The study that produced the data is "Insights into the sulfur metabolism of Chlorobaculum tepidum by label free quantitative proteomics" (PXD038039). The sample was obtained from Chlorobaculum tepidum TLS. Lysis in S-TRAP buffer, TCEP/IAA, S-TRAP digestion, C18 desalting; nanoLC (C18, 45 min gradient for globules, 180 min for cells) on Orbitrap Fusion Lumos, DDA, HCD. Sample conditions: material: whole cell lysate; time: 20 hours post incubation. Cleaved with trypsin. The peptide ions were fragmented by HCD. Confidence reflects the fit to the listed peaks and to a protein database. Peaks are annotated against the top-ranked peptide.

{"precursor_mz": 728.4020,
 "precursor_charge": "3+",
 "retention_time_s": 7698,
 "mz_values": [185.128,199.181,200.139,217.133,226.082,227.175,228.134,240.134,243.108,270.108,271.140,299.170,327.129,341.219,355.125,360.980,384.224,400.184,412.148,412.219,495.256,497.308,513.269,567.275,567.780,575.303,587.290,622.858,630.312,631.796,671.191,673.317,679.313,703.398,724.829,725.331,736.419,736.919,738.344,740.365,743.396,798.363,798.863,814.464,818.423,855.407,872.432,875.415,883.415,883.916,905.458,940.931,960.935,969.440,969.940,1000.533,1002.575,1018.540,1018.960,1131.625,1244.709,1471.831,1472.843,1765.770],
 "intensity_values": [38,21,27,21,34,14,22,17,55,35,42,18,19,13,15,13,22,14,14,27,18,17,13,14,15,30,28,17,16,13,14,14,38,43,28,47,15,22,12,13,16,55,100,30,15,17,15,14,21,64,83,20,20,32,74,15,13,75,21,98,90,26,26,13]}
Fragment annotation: 575.30 (y5) | 703.40 (y6) | 818.42 (y7) | 905.46 (y8) | 1018.54 (y9) | 1131.63 (y10) | 1244.71 (y11) | 622.86 (y11++) | 1471.83 (y13) | 736.42 (y13++) | 814.46 (y15++) | 185.13 (b2) | 299.17 (b3) | 1000.53 (y9-H2O) | 271.14 (internal GVN) | 341.22 (internal NII) | 384.22 (internal GVNI) | 400.18 (internal EGVN) | 736.92 (y13++ M+1) | 1472.84 (y13 M+1)
Possible identities: {"AINQEGVNIIILSDKGELEK": "99%"}
Molecular formula: C95H163N25O33 | Calculated mass: 2182.1845 Da | Share of listed intensity explained: 39% | Cleavages seen: 11 of 19 | Protein: Glutamate synthase [NADPH] large chain (gltB, Q8KFC6) | Protein's organism: Chlorobaculum tepidum | Measured neutral mass: 2182.184 Da | Order not fixed by the main ion series: A1-I2, Q4-E5, G6-V7, N8-I9, G16-K20